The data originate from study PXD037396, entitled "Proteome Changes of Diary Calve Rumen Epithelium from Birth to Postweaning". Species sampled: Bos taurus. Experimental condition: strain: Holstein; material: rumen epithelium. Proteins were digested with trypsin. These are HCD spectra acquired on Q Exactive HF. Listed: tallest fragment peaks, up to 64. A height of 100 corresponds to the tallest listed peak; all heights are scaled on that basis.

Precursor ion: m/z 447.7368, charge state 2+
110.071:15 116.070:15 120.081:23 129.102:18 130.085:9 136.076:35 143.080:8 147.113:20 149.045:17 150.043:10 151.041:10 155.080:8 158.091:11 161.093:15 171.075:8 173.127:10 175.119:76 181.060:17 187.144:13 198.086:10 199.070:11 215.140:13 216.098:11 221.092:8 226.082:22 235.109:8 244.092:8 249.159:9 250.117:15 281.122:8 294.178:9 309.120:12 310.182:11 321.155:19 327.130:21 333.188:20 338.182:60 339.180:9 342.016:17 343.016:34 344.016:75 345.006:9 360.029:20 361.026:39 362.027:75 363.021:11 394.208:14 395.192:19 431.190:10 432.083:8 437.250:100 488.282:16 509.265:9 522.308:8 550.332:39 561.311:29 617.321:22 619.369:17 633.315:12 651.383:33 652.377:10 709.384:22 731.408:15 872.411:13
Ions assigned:
| m/z | ion |
|---|---|
| 175.12 | y1 |
| 338.18 | y2 |
| 437.25 | y3 |
| 550.33 | y4 |
| 651.38 | y5 |
| 244.09 | b2 |
| 158.09 | y1-NH3 |
| 321.16 | y2-NH3 |
| 226.08 | b2-H2O |
| 327.13 | b3-H2O |
| 216.10 | a2 |
| 136.08 | Y immonium |
Matches:
- ENTLVYR [near certain]
Modifications: none | Mass error: -1.8 ppm | Explained intensity: 34% | Bonds covered: 5 of 6